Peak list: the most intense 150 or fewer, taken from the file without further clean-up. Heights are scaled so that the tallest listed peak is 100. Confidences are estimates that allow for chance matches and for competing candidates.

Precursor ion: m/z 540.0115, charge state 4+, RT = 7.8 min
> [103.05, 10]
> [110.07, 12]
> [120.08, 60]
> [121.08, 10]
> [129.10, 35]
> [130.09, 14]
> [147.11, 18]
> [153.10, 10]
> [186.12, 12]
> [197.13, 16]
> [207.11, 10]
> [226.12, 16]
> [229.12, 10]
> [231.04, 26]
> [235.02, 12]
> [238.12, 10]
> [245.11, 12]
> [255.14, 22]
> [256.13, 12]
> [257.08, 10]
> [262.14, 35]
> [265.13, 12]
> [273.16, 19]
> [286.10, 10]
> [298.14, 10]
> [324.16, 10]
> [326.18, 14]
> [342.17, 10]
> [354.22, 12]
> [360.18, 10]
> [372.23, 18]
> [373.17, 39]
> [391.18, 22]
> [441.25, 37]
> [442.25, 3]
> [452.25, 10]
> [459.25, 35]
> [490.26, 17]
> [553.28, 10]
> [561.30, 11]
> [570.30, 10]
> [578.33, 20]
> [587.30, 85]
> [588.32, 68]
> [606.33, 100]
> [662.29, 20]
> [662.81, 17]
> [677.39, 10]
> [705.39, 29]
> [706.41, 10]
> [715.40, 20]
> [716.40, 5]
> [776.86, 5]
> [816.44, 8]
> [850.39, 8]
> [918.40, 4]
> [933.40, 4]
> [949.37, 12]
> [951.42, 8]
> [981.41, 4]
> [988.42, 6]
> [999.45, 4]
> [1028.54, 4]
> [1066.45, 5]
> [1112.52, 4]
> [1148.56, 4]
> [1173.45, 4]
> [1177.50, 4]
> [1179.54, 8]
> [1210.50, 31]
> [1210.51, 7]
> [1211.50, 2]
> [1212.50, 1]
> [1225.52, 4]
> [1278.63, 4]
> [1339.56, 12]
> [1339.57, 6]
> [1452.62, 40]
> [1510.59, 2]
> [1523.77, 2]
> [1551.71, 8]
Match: KGSVSFVIDC[+305.0682]TKPVEDK
How sure: highly likely, 85%
Modified residues: glutathionylation on C10 | Explained intensity: 63% | Backbone bonds with an ion: 13 of 16 | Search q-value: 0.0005 | Observed mass: 2156.017 Da | Residues whose order the peaks leave open: K1-G2, S5-F6, D9-C10
Identified fragments:
  147.11 y1
  262.14 y2
  391.18 y3
  490.26 y4
  587.30 y5
  715.40 y6
  816.44 y7
  1339.56 y9
  1452.62 y10
  1551.71 y11
  186.12 b2
  273.16 b3
  372.23 b4
  606.33 b6
  705.39 b7
  129.10 y1-H2O
  130.09 y1-NH3
  245.11 y2-NH3
  373.17 y3-H2O
  255.14 b3-H2O
  256.13 b3-NH3
  354.22 b4-H2O
  441.25 b5-H2O
  588.32 b6-H2O
  662.29 b10-H2O(2+)
  776.86 b12-H2O(2+)
  197.13 internal PV
  120.08 F immonium
  121.08 F immonium M+1
  442.25 b5-H2O M+1
  716.40 y6 M+1

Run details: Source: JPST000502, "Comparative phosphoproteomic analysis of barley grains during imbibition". The sample: organism: Hordeum vulgare; strain: Golden Promise; material: embryo; extract: phosphopeptide enrichment (HAMMOC, titania). Peptides were generated by digestion with trypsin. These spectra were measured on TripleTOF 5600.